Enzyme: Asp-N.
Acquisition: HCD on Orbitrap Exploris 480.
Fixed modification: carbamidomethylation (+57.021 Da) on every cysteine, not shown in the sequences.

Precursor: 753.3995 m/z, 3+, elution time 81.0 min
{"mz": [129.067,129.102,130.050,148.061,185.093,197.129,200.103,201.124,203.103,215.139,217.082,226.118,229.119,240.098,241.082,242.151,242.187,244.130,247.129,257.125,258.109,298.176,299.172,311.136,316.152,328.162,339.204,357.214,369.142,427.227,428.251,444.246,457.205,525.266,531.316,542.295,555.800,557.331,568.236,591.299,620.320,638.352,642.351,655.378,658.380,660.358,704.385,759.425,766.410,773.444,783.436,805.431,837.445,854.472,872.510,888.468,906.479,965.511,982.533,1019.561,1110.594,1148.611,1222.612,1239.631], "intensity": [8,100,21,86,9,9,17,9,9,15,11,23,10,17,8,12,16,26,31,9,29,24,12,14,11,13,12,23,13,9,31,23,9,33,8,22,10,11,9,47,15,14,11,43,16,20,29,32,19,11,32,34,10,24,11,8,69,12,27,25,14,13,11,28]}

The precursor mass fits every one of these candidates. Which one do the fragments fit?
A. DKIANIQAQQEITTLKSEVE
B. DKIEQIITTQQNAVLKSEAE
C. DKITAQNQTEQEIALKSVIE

Choose A, DKIANIQAQQEITTLKSEVE. Number of matched b and y ions: 20 for A, 4 for B and 4 for C.

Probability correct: 0.98
Assigned peaks:
  148.061 y1
  247.129 y2
  591.299 y5
  704.385 y6
  805.431 y7
  906.479 y8
  1019.561 y9
  1148.611 y10
  244.130 b2
  357.214 b3
  428.251 b4
  542.295 b5
  655.378 b6
  783.436 b7
  854.472 b8
  982.533 b9
  1110.594 b10
  555.800 b10^2
  1239.631 b11
  620.320 b11^2
  130.050 y1-H2O
  229.119 y2-H2O
  888.468 y8-H2O
  226.118 b2-H2O
  339.204 b3-H2O
  525.266 b5-NH3
  638.352 b6-NH3
  766.410 b7-NH3
  837.445 b8-NH3
  965.511 b9-NH3
  1222.612 b11-NH3
  185.093 int TT-H2O
  197.129 int IT-H2O
  200.103 int QA
  203.103 int TT
  215.139 int IT
  217.082 int SE
  240.098 int QE-H2O
  242.151 int IQ
  242.187 int KI
  257.125 int QQ
  258.109 int QE
  299.172 int IAN
  316.152 int SEV
  328.162 int QAQ
  444.246 int KSEV
  457.205 int AQQE